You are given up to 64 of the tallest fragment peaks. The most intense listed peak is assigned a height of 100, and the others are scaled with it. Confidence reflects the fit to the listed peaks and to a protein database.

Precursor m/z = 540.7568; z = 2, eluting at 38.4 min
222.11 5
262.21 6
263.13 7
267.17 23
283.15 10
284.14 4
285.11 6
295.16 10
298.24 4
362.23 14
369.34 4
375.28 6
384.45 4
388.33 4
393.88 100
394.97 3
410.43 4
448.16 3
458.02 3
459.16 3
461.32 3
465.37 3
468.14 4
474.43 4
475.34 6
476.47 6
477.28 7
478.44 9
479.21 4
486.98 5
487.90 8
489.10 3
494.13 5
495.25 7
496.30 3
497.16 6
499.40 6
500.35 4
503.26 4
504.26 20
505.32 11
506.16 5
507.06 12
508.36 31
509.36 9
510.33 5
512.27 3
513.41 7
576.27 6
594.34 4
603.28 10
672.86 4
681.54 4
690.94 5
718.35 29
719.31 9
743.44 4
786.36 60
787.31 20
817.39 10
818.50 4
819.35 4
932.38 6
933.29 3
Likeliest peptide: M[+15.9949]DVDVEISR at M+1
Reliability: very strong
Modified residues: oxidation on M1
Calculated mass: 1078.4965 Da
Explained intensity: 22%
Source protein: Apolipophorins (apolpp, Q9V496)
Species: Drosophila melanogaster
Observed mass: 1079.499 Da (M+1 peak)
Order not fixed by the main ion series: S8-R9
What each peak is: y2+ = 262.21, b2+ = 263.13, b3+ = 362.23, y3+ = 375.28, b4+ = 477.28, y4+ = 504.26, b5+ = 576.27, y5+ = 603.28, y6+ = 718.35, y6+ M+1 = 719.31, y7+ = 817.39, y8+ = 932.38, y8+ M+1 = 933.29

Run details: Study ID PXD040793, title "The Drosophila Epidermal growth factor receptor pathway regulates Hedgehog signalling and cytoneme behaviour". Sample from Drosophila melanogaster. Recorded for this sample: material: whole larvae; genotype: act-Gal4, Gal80ts > UAS-Ihog-RFP; treatment: RFP-Trap pull-down of Ihog-RFP; time: 18 h transgene expression; extract: RFP-Trap immunoprecipitate. Enzyme used for proteolysis: trypsin. Instrument used: LTQ Orbitrap Velos. Fragmentation used: CID. Expect fragment mass errors of up to 0.5 m/z.